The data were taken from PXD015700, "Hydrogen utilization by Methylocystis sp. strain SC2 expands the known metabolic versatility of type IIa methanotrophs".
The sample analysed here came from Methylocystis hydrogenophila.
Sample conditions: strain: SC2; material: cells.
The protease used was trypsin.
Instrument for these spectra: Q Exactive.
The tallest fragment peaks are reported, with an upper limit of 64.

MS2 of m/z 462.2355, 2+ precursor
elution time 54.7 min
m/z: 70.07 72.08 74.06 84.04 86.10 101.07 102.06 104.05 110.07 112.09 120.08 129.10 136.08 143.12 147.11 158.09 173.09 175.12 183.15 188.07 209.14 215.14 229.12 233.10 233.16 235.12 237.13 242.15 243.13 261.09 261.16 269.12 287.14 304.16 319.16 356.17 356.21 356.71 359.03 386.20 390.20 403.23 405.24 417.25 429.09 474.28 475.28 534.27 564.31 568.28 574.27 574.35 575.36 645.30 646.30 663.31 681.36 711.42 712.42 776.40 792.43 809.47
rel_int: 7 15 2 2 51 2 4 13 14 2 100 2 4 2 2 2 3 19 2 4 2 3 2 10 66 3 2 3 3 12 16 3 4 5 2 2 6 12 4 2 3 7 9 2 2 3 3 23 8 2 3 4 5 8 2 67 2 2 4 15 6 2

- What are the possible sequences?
  FLEMVER 99%

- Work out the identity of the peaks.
  immonium V	72.08
immonium E-H2O	84.04
immonium L/I	86.10
immonium E	102.06
immonium M	104.05
immonium R-NH3	112.09
immonium F	120.08
y_1-NH3	158.09
y_1	175.12
internal LE-CO	215.14
internal VE	229.12
internal EM-CO	233.10
a_2	233.16
internal LE	243.13
internal EM	261.09
b_2	261.16
y_2-NH3	287.14
y_2	304.16
y_3-NH3	386.20
b_3	390.20
y_3	403.23
y_4	534.27
y_5-H2O	645.30
y_5	663.31
y_6	776.40

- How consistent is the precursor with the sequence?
  Expected m/z 462.2364; deviation -1.9 ppm.